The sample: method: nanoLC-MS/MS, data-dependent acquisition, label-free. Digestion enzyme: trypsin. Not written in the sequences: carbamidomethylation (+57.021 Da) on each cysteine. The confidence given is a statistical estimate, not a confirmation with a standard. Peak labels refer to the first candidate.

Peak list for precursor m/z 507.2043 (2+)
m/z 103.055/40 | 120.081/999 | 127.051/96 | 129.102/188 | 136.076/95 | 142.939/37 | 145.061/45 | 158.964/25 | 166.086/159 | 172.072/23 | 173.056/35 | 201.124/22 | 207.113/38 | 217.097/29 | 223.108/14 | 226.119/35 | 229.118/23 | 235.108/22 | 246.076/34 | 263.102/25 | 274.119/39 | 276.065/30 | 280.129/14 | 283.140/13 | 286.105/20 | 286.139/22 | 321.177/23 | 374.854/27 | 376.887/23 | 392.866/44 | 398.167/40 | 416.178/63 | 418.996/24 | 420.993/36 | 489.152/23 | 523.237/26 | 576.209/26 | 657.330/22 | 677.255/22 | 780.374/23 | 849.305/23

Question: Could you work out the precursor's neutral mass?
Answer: Neutral mass: 1012.394 Da; formula: (m/z − 1.00728) × 2.

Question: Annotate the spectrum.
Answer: {"166.086": "y1", "280.129": "y2", "173.056": "b2", "416.178": "b4", "576.209": "b5", "677.255": "b6", "263.102": "y2-NH3", "283.140": "b3-H2O", "398.167": "b4-H2O", "145.061": "a2", "172.072": "internal-GN", "276.065": "internal-DC", "120.081": "immonium F"}

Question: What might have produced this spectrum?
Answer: GDKDCTGNF
Match confidence: 99%

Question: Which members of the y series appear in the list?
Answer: y1 and y2.